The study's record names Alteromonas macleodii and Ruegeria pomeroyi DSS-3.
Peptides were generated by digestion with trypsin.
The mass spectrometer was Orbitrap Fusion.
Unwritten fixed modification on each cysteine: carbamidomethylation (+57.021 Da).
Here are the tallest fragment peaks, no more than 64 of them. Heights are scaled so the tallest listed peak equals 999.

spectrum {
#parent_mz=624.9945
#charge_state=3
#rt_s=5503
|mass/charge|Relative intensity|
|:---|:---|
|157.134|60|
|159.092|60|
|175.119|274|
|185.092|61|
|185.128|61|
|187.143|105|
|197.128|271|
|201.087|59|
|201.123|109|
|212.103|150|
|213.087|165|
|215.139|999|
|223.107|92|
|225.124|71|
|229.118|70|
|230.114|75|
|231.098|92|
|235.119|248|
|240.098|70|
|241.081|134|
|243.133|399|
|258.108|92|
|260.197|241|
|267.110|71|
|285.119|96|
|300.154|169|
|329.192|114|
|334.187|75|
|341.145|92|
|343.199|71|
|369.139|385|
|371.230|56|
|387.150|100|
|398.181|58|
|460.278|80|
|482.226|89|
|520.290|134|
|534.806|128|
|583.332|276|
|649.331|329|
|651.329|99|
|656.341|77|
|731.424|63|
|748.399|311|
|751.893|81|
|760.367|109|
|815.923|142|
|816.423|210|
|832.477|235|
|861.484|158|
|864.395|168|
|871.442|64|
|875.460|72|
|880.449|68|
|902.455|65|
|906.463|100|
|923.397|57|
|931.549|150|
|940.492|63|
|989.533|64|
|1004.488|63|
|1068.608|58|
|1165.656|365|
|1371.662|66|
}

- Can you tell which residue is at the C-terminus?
  Lysine (K).

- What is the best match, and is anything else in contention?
  LEGASSYPHVTSALAELK
How sure: high

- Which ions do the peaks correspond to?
  157.13: internal AL-28; 185.13: internal AL; 201.09: internal AE; 201.12: internal VT; 215.14: a2; 225.12: b2-18; 235.12: internal PH; 240.10: internal EGA-18; 243.13: b2; 258.11: internal EGA; 260.20: y2; 300.15: b3; 334.19: internal PHV; 343.20: internal SALA; 371.23: y3-18; 398.18: internal YPH; 460.28: y4; 534.81: y10^2; 583.33: y11^2; 656.34: y12-17^2; 731.42: y7; 751.89: y14^2; 815.92: y16^2; 816.42: y16^2 13C; 832.48: y8; 871.44: y17-18^2; 880.45: y17^2; 931.55: y9; 1068.61: y10; 1165.66: y11

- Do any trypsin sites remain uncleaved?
  No.

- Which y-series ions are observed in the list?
  y2, y4, y7, y8, y9, y10, y11, y14, y16 and y17.